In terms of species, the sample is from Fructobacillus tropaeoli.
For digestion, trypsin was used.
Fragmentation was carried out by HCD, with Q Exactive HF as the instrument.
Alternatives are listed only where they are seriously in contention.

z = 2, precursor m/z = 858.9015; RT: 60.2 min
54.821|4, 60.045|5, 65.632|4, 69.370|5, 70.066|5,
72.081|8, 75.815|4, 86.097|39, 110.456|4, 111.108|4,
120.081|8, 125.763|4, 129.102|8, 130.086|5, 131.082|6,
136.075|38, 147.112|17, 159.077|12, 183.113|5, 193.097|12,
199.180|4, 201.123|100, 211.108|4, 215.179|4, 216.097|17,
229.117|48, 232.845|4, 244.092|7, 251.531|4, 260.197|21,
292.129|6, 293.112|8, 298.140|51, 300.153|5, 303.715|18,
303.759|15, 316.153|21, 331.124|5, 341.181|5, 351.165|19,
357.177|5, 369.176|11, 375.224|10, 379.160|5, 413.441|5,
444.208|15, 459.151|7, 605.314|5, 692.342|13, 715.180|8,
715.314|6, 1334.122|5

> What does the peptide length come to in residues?
Peptide length = 16 residues.

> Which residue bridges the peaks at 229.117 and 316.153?
Subtraction gives 87.036, which matches the residue mass of serine (S) (87.032).

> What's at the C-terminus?
Lysine, written K.

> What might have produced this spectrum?
DLSAGYFDGVSTEDLK
Probability: 99%
Competing matches: nothing close

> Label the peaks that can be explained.
  147.11 y1
  260.20 y2
  375.22 y3
  605.31 y5
  692.34 y6
  229.12 b2
  316.15 b3
  444.21 b5
  129.10 y1-18
  130.09 y1-17
  211.11 b2-18
  298.14 b3-18
  369.18 b4-18
  201.12 a2
  131.08 internal-SA-28
  159.08 internal-SA
  216.10 internal-SAG
  292.13 internal-AGY
  379.16 internal-SAGY
  60.05 imm. S
  72.08 imm. V
  86.10 imm. L/I
  120.08 imm. F
  136.08 imm. Y

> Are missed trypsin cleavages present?
No missed cleavages.